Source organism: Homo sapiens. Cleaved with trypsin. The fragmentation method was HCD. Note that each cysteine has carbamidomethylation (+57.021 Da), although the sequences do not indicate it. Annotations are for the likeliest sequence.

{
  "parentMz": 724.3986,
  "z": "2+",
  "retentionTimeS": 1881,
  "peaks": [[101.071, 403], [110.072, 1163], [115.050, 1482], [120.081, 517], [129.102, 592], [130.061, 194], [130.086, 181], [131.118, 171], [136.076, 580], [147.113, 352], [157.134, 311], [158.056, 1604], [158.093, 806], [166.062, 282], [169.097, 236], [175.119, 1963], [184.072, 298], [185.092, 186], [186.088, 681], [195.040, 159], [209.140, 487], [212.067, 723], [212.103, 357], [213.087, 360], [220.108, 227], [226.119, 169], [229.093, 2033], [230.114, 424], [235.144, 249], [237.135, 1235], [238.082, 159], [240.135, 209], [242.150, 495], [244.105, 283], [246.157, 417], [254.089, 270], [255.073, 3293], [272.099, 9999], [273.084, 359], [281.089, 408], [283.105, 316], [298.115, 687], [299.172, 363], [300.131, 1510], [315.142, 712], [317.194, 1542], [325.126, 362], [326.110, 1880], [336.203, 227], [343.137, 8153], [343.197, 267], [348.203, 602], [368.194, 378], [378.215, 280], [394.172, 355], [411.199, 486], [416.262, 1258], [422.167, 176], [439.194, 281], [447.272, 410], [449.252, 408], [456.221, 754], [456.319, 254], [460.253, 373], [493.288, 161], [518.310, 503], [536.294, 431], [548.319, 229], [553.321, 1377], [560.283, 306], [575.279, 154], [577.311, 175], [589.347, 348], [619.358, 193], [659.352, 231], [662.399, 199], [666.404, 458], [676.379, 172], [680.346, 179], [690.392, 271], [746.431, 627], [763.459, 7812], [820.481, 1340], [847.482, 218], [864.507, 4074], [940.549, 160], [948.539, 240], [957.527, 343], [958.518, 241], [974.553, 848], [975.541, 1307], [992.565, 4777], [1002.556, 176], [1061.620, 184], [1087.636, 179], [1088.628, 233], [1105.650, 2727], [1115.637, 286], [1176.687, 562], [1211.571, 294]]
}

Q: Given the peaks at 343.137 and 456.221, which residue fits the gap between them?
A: Here the gap is 113.084, a match for leucine or isoleucine (L/I) with its residue mass of 113.084.

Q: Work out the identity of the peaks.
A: 175.119 = y1, 246.157 = y2, 317.194 = y3, 416.262 = y4, 553.321 = y5, 666.404 = y6, 763.459 = y7, 864.507 = y8, 992.565 = y9, 1105.650 = y10, 1176.687 = y11, 158.056 = b1, 272.099 = b2, 343.137 = b3, 456.221 = b4, 158.093 = y1-NH3, 536.294 = y5-NH3, 746.431 = y7-NH3, 847.482 = y8-NH3, 974.553 = y9-H2O, 975.541 = y9-NH3, 1087.636 = y10-H2O, 1088.628 = y10-NH3, 254.089 = b2-H2O, 255.073 = b2-NH3, 325.126 = b3-H2O, 326.110 = b3-NH3, 439.194 = b4-NH3, 130.061 = a1, 244.105 = a2, 315.142 = a3, 186.088 = int. NA, 209.140 = int. HV-CO, 212.103 = int. QT-H2O, 230.114 = int. QT, 237.135 = int. HV, 242.150 = int. LQ, 299.172 = int. NAL, 343.197 = int. LQT, 348.203 = int. PLH, 447.272 = int. PLHV, 449.252 = int. TPLH, 518.310 = int. PLHVA, 589.347 = int. PLHVAA, 101.071 = imm. Q, 110.072 = imm. H

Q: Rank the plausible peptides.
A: (carb)-NNALQTPLHVAAR
Confidence: firm, 99%

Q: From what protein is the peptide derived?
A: Serine/threonine-protein phosphatase 6 regulatory ankyrin repeat subunit B (ANKRD44, Q8N8A2), residues 939 to 951.

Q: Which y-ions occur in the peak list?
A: y1, y2, y3, y4, y5, y6, y7, y8, y9, y10 and y11.

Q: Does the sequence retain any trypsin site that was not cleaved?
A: Missed cleavages: none.

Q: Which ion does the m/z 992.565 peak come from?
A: m/z 992.565: y9, the last 9 residues (QTPLHVAAR), charge 1+.